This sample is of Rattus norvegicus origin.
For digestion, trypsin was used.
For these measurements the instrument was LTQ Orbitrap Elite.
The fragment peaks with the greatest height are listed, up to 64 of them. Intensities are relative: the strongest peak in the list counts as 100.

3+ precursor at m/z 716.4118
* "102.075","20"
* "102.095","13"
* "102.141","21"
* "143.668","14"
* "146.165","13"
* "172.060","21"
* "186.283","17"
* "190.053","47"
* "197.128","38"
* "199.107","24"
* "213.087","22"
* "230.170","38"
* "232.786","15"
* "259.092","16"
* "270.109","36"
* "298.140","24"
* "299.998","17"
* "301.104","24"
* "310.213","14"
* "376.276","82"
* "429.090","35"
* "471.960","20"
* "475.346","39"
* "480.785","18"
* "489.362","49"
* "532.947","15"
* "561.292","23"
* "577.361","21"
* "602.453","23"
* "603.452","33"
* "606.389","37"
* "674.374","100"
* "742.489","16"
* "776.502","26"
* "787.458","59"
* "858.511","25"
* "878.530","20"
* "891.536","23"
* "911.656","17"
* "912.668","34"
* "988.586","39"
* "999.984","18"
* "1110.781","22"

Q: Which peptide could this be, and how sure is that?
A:
- [+229.1629]-EMALLATSLPDGIMVK[+229.1629]: 99%

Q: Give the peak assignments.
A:
m/z 230.17: intact tag
m/z 270.11: internal PDG
m/z 376.28: y1+
m/z 475.35: y2+
m/z 561.29: b3+
m/z 606.39: y3+
m/z 674.37: b4+
m/z 776.50: y5+
m/z 787.46: b5+
m/z 858.51: b6+
m/z 988.59: y7+

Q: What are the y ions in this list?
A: y1, y2, y3, y5 and y7.